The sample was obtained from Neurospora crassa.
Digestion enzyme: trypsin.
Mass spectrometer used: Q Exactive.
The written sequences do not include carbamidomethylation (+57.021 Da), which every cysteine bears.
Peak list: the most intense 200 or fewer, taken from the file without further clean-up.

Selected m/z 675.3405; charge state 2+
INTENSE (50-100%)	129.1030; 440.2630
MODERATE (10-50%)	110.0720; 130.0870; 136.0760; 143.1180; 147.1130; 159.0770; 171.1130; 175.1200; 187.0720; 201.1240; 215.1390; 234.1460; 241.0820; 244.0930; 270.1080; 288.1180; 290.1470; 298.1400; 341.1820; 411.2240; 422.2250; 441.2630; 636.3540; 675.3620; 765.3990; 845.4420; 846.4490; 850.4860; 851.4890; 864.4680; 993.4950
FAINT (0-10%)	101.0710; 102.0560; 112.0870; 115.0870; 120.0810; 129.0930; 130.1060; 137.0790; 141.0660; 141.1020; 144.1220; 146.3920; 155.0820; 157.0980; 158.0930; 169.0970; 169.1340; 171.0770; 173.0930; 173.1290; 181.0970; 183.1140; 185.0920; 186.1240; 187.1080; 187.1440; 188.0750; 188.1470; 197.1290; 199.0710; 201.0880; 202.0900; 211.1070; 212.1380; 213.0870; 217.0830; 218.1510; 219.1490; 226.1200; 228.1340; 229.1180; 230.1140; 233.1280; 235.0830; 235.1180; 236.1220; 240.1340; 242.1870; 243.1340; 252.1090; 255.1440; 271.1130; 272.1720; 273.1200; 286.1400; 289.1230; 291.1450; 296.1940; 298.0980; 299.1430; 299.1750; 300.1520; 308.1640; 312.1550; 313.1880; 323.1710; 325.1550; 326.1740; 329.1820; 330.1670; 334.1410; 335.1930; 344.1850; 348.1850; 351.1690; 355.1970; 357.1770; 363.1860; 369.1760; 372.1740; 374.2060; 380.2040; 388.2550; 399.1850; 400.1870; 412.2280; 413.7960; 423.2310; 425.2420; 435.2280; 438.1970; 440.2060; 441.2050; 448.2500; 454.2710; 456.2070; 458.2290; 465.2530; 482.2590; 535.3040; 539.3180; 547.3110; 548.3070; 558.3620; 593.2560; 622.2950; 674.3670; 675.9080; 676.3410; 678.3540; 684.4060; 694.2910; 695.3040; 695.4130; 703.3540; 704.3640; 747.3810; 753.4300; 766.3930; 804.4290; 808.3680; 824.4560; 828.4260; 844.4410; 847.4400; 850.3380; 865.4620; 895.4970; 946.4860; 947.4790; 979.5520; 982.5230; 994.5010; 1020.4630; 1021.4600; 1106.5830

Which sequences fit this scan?
1. DAGLEVETISTSK	confident

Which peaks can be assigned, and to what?
Imm-E (102.0560), y1-H2O (129.1030), y1-NH3 (130.0870), y1-H2O isotope (130.1060), y1 (147.1130), a2 (159.0770), b2 (187.0720), b2 isotope (188.0750), y2 (234.1460), b3 (244.0930), int(VET-H2O) (312.1550), a4 (329.1820), int(VET) (330.1670), y3 (335.1930), b4 (357.1770), y4 (422.2250), y4 isotope (423.2310), y5 (535.3040), y6 (636.3540), y7 (765.3990), y8-NH3 (847.4400), y8 (864.4680)

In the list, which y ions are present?
y1, y2, y3, y4, y5, y6, y7 and y8.

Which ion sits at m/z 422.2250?
The peak at m/z 422.2250 belongs to y4, i.e. the last 4 residues (STSK), charge 1+.

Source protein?
Translation initiation factor eIF2B subunit alpha (NCU04344, Q7RX32), residues 196 to 208.